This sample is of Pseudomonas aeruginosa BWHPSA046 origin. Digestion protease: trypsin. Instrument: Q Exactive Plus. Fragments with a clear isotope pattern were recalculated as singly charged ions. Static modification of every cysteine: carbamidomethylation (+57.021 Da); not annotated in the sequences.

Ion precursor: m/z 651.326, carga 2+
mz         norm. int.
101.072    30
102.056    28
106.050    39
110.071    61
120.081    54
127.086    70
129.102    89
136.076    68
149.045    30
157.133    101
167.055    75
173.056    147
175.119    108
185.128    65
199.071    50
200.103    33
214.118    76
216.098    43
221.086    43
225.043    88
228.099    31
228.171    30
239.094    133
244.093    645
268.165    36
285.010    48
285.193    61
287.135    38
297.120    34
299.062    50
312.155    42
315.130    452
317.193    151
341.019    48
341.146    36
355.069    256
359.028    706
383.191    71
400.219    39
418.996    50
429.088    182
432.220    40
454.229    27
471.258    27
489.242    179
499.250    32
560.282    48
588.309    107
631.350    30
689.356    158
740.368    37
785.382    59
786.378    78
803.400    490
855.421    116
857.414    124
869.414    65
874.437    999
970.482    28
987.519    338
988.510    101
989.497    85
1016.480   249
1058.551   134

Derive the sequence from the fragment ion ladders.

The precursor's neutral mass is 1300.637 Da, given m/z 651.326 and charge 2+.

The y ladder begins at 19.018 (water plus a proton) and is read from the C-terminus:
y1 175.119: +156.101 = R
y3 317.193: +142.074 = possibly A + A
y4 432.220: +115.027 = D
y5 489.242: +57.022 = G
y6 588.309: +99.067 = V
y7 689.356: +101.047 = T
y8 803.400: +114.044 = N
y9 874.437: +71.037 = A
y10 987.519: +113.082 = L/I
y11 1058.551: +71.032 = A
Mass difference, last y ion to MH+: 243.09 = a gap that may be D + Q, or E + N, or G + W (this step gives no order)

Start at 1.007 (a proton) and follow the b series from the N-terminus:
b2 173.056: +172.049 = a gap that may be D + G (this step gives no order)
b3 244.093: +71.037 = A
b4 315.130: +71.037 = A
b6 499.250: +184.120 = a gap that may be A + L/I (this step gives no order)

These singly charged ions give only part of the sequence: [gap 172.049]AALANTVGD[gap 142.074]R. L is written for L/I.

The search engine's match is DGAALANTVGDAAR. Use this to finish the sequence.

172.049: DG, 172.048 by calculation
142.074: AA, 142.074 by calculation
The peptide's calculated mass is 1300.637 Da.

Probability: 99%
Peak identities:
157.133 AL-28 internal
173.056 b2
175.119 y1
185.128 AL internal
200.103 GAA internal
216.098 a3
244.093 b3
287.135 a4
297.120 b4-18
315.130 b4
317.193 y3
400.219 LANT internal
432.220 y4
471.258 a6
489.242 y5
499.250 b6
588.309 y6
689.356 y7
785.382 y8-18
786.378 y8-17
803.400 y8
857.414 y9-17
874.437 y9
987.519 y10
1058.551 y11